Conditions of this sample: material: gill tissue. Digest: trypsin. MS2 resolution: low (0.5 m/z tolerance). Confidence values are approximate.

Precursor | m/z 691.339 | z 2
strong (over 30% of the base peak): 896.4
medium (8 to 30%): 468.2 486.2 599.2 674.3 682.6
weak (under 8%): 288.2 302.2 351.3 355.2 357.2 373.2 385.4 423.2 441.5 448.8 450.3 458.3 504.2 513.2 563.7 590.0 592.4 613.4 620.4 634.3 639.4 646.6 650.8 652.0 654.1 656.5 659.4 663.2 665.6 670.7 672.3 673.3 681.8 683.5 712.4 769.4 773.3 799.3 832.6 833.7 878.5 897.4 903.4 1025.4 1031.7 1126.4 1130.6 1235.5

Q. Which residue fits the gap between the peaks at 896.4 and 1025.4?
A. Difference 129.0, in line with glutamate (E) (residue mass 129.0).

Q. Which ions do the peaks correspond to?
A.
613.4: y5
896.4: y8
448.8: y8^2
1025.4: y9
1126.4: y10
563.7: y10^2
620.4: y11^2
486.2: b5
468.2: b5-H2O
458.3: a5
682.6: parent-H2O^2
897.4: y8+i

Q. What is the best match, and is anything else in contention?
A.
  AAITEPSVM[Oxidation]M[Oxidation]TAK (99%)

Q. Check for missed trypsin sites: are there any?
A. No site was missed.

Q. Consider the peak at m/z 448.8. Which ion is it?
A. m/z 448.8 is assigned as y8^2, that is, the last 8 residues (PSVMMTAK), charge 2+.